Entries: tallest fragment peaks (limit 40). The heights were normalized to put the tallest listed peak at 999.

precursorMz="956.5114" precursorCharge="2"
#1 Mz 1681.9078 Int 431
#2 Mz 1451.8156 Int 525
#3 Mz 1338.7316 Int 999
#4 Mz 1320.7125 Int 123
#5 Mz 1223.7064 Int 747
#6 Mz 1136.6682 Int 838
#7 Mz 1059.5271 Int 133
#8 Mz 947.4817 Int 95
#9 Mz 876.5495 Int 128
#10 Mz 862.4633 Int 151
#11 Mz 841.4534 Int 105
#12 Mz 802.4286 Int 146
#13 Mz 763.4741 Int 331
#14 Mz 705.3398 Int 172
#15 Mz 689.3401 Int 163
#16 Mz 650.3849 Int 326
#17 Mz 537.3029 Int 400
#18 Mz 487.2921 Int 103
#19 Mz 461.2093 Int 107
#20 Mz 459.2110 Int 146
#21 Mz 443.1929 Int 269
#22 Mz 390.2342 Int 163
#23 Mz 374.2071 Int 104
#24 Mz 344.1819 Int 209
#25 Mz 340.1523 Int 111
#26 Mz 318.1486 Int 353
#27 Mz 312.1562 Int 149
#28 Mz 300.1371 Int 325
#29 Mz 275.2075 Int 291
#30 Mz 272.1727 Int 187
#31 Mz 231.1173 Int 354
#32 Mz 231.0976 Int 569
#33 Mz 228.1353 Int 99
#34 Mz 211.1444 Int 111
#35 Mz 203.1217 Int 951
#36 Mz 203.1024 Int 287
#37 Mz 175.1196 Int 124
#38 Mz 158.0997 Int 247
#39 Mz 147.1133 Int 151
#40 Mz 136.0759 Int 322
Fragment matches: imm Y = 136.08; y1 = 147.11; internal-SE(+14.02)-28 = 203.10; a2 = 203.12; internal-SE(+14.02) = 231.10; b2 = 231.12; y2 = 275.21; b3-18 = 300.14; b3 = 318.15; internal-SE(+14.02)L = 344.18; internal-PYI = 374.21; y3 = 390.23; b4-18 = 443.19; internal-SE(+14.02)LD = 459.21; b4 = 461.21; internal-PYIL = 487.29; y4 = 537.30; y5 = 650.38; y6 = 763.47; y14(2+) = 841.45; y7 = 876.55; y9 = 1136.67; y10 = 1223.71; y11-18 = 1320.71; y11 = 1338.73; y12 = 1451.82; y14 = 1681.91
Top candidate: MVSE(+14.02)LDSPYILLFDKK
Assignment confidence: probable, 90%
Also possible: none close
Modifications: methylation on E4
Elemental formula: C89H142N18O26S
Calculated monoisotopic mass: 1911.0063 Da
Explained intensity: 84%
Neutral mass: 1911.008 Da
Residues the ladder does not order: M1-V2, P8-Y9

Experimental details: Taxon: Maribacter sp. MAR_2009_72. Sample conditions: strain: MAR_2009_72 (DSM 29384); material: cells; medium: HaHa_100V with 0.3 g/L casamino acids; treatment: galactose; dose: 2 g/L; time: harvest at OD600 0.25. Digestion: trypsin. The measurements used Q Exactive HF as the mass spectrometer and HCD for fragmentation.